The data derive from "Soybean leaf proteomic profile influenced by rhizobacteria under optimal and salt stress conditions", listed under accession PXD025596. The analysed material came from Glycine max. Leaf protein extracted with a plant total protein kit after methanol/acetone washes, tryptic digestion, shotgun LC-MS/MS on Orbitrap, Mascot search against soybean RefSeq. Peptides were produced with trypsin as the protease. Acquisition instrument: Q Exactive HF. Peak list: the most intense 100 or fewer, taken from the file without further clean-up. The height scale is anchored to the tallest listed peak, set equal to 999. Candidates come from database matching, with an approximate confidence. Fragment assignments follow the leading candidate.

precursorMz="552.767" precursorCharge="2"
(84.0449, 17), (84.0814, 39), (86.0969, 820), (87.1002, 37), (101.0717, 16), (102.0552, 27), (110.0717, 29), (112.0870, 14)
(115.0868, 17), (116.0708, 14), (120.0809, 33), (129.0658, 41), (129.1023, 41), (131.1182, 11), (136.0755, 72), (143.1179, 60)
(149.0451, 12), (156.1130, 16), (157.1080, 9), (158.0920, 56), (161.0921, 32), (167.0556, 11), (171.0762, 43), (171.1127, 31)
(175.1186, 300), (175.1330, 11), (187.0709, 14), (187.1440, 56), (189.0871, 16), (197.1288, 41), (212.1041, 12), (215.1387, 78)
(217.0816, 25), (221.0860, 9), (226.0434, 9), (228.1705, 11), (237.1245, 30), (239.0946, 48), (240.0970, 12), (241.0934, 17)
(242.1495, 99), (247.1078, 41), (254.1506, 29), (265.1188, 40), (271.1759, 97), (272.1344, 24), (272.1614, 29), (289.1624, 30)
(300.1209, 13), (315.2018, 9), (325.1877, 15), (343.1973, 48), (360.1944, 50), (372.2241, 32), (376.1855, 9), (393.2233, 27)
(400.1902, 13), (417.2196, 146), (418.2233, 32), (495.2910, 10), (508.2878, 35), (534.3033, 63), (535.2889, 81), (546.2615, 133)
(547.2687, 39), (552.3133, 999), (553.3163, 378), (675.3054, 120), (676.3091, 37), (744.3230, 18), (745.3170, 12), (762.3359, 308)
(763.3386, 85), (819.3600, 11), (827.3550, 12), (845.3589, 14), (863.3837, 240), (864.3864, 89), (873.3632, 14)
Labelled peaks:
mz,ion
175.1186,y1 +R
289.1624,y2 +N
360.1944,y3 +A
417.2196,y4 +G
546.2615,y5 +E
675.3054,y6 +E
762.3359,y7 +S
863.3837,y8 +T
129.0658,b2 +AG
242.1495,b3 +L
343.1973,b4 +T
157.1080,y1-H2O
158.0920,y1-NH3
272.1344,y2-NH3
400.1902,y4-NH3
265.1188,y5-NH3++
744.3230,y7-H2O
745.3170,y7-NH3
325.1877,b4-H2O
101.0717,a2
315.2018,a4
143.1179,GL-CO internal
161.0921,TS-CO internal
171.0762,TS-H2O internal
171.1127,GL internal
187.0709,EG internal
187.1440,LT-CO internal
189.0871,TS internal
197.1288,LT-H2O internal
215.1387,LT internal
217.0816,SE internal
254.1506,GLT-H2O internal
272.1614,GLT internal
84.0449,immonium E-H2O
86.0969,immonium L/I
102.0552,immonium E
112.0870,immonium R-NH3
87.1002,immonium L/I M+1
418.2233,y4 M+1
547.2687,y5 M+1
676.3091,y6 M+1
763.3386,y7 M+1
864.3864,y8 M+1
Sequence: AGLTSEEGANR
Chance of being right: 99%
Runners-up: -
Modifications: none | Molecular formula: C43H73N15O19 | Calculated mass: 1103.5207 Da | Explained intensity: 60% | Organism: Glycine max | Order not fixed by the main ion series: A1-G2